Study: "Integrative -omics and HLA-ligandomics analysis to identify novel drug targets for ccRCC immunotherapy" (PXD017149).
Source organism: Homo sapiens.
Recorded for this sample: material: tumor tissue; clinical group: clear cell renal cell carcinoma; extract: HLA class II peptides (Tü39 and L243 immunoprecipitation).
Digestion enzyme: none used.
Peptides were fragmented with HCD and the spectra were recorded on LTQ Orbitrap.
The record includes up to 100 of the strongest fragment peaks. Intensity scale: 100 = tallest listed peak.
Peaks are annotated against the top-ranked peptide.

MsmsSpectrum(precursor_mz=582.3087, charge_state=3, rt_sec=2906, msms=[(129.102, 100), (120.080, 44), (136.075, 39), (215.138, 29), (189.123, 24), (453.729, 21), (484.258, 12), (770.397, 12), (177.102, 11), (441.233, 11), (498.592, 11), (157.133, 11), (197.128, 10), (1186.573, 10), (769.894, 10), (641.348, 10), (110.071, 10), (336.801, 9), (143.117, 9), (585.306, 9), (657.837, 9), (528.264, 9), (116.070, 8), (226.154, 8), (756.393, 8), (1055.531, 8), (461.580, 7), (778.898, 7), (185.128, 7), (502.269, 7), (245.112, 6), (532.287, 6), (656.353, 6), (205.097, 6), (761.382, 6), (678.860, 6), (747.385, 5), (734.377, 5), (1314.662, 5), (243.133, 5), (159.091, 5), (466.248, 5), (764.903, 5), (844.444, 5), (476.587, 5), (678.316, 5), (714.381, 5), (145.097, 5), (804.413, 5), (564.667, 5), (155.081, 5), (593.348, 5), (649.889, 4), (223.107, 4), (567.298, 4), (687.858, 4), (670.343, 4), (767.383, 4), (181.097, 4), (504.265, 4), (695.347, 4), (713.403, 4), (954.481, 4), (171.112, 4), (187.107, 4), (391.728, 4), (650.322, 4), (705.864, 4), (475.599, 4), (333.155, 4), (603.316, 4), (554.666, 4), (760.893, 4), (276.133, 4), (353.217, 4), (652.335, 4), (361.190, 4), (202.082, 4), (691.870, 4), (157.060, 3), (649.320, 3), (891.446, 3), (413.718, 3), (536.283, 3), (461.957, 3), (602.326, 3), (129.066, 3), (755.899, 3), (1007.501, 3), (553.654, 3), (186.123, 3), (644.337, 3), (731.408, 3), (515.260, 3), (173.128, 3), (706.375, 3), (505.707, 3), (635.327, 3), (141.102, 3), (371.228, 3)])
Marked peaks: y2 +LG = 189.123, b2 +EI = 243.133, b3 +K = 371.228, b4 +M = 502.269, b5 +T = 603.316, b6 +K = 731.408, b13^2 = 778.898, y2-18 = 171.112, b3-18 = 353.217, b4-18 = 484.258, b5-18 = 585.306, b6-18 = 713.403, b6-17 = 714.381, b7-18 = 844.444, b8-18 = 1007.501, b11-18^2 = 670.343, b12-18^2 = 734.377, b13-18^2 = 769.894, a2 = 215.138, internal-GFQ = 333.155, internal-KMT = 361.190, imm(F) = 120.080, imm(Y) = 136.075, b13-18^2 M+1 = 770.397
What it could be: {"EIKMTKMYKGFQALG": "90%"}
Modifications: none
Chemical formula: C79H129N19O21S2
Calculated mass: 1743.9052 Da
Mass error: -0.5 ppm
Cleavages seen: 6 of 14
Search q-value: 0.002
Protein match: Metalloproteinase inhibitor 1 (TIMP1, P01033)
Location: 62-76
Protein's organism: Homo sapiens
Neutral mass: 1743.904 Da